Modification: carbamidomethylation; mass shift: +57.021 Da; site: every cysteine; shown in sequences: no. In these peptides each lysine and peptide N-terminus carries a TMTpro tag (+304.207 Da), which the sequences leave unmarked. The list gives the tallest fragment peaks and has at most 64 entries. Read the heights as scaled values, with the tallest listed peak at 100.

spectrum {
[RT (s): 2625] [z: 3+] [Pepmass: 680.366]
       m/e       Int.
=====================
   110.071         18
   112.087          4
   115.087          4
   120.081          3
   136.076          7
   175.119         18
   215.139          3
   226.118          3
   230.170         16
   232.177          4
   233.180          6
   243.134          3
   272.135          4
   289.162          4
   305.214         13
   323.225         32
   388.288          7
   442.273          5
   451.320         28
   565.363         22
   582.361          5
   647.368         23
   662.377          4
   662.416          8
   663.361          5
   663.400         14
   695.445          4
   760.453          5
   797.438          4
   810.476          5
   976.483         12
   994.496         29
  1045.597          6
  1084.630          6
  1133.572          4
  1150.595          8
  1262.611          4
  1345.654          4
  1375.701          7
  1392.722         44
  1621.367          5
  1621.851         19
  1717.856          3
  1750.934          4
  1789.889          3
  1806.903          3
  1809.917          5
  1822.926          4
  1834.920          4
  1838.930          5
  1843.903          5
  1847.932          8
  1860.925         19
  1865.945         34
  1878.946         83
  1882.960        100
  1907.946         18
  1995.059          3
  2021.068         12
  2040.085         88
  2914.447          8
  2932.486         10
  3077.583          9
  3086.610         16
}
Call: NLDIERP(+15.99)TYTNLNR, 35% or something else, 65%
Observed mass: 2038.076 Da
Peak annotations: 1392.722 (y_11), 994.496 (y_8), 647.368 (b_3), 175.119 (y_1), 305.214 (whole tag), 976.483 (y_8-H2O), 1150.595 (y_9), 1847.932 (b_13-NH3), 136.076 (Imm-Y), 1375.701 (y_11-NH3), 1045.597 (b_6), 760.453 (b_4), 1262.611 (y_10-NH3), 289.162 (y_2), 1133.572 (y_9-NH3), 1750.934 (b_12), 272.135 (y_2-NH3), 112.087 (Imm-R-NH3)

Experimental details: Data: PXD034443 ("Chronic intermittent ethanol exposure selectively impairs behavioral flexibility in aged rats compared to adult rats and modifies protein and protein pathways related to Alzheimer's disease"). The sample material stems from Rattus norvegicus. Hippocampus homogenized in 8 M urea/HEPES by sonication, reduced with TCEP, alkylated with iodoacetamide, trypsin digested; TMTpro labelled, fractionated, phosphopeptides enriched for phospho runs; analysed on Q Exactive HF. Sample details: material: hippocampus; time: young adult (8 weeks old at start); tmt mix: ethanol gavage and water gavage rats; fraction: 22. Enzyme used for proteolysis: trypsin. Recorded on Q Exactive HF.